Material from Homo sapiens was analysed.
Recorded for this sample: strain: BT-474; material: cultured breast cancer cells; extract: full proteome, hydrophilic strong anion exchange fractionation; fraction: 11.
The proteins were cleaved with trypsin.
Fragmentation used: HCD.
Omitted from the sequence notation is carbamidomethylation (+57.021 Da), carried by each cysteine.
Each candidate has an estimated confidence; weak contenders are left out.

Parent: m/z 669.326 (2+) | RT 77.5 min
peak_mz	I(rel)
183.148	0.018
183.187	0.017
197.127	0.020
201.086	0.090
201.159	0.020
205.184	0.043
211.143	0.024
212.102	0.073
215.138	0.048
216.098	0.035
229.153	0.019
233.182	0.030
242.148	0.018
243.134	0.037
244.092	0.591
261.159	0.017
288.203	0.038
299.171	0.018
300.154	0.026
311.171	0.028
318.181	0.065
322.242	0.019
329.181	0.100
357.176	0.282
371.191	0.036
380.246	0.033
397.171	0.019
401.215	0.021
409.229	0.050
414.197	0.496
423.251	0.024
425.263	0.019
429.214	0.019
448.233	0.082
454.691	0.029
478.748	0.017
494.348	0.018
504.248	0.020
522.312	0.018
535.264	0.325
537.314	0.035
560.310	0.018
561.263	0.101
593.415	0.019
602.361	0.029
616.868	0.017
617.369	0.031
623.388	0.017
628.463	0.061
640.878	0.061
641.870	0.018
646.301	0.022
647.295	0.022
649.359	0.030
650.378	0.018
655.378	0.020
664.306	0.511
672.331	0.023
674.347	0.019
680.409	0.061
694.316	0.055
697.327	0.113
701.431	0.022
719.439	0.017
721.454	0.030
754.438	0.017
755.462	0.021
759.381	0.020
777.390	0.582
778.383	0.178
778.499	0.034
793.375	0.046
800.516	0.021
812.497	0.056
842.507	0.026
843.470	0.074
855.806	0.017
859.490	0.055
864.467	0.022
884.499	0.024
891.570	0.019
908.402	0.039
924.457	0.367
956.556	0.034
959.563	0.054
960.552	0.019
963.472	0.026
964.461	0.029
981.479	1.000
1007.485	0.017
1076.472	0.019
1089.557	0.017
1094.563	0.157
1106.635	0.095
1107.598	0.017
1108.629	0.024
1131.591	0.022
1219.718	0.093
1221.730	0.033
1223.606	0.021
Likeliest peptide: (carb)-AELGFLESCLR [0.99]
Modified residues: carbamylation on the N-terminus
Calculated monoisotopic mass: 1336.6445 Da
Explained intensity: 66%
Backbone bonds with an ion: 9 of 10
Protein match: Geranylgeranyl transferase type-2 subunit alpha (RABGGTA, Q92696)
Position in protein: 91-101
Organism: Homo sapiens
Observed mass: 1336.637 Da
Fragment matches: 288.203 [y2]; 448.233 [y3]; 535.264 [y4]; 664.306 [y5]; 777.390 [y6]; 924.457 [y7]; 981.479 [y8]; 1094.563 [y9]; 1223.606 [y10]; 244.092 [b2]; 357.176 [b3]; 414.197 [b4]; 561.263 [b5]; 674.347 [b6]; 646.301 [y5-H2O]; 759.381 [y6-H2O]; 963.472 [y8-H2O]; 964.461 [y8-NH3]; 216.098 [a2]; 329.181 [a3]; 215.138 [int. EL-CO]; 243.134 [int. EL]; 261.159 [int. FL]; 300.154 [int. ELG]; 318.181 [int. LGF]